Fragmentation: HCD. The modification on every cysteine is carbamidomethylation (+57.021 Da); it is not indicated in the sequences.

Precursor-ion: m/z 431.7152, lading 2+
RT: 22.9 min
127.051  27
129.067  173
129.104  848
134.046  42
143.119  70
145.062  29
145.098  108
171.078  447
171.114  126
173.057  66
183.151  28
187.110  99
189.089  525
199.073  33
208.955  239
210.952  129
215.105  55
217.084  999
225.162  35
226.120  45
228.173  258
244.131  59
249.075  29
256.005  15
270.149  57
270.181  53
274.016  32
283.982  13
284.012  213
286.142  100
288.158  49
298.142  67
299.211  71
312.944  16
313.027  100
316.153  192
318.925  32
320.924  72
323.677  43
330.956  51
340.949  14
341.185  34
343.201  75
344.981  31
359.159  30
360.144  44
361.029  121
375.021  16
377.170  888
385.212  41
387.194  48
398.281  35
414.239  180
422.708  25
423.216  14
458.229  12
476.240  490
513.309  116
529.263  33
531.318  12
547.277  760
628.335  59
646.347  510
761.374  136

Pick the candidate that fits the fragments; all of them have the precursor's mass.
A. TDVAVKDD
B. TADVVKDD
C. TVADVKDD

Option A, TDVAVKDD. Matched b and y ion counts: 11 for A, 7 for B and 6 for C.

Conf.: almost certain
Labelled peaks: 134.05 is y1+; 143.12 is internal-VA-CO; 171.11 is internal-VA; 187.11 is internal-DV-CO; 189.09 is a2+; 199.07 is b2-H2O+; 215.11 is internal-DV; 217.08 is b2+; 228.17 is internal-VK; 244.13 is internal-KD; 249.08 is y2+; 270.18 is internal-VAV; 286.14 is internal-DVA; 288.16 is a3+; 298.14 is b3-H2O+; 299.21 is internal-AVK; 316.15 is b3+; 323.68 is y6++; 343.20 is internal-VKD; 359.16 is y3-H2O+; 360.14 is y3-NH3+; 377.17 is y3+; 385.21 is internal-DVAV; 387.19 is b4+; 398.28 is internal-VAVK; 414.24 is internal-AVKD; 422.71 is p-H2O++; 458.23 is y4-H2O+; 476.24 is y4+; 529.26 is y5-H2O+; 547.28 is y5+; 628.34 is y6-H2O+; 646.35 is y6+; 761.37 is y7+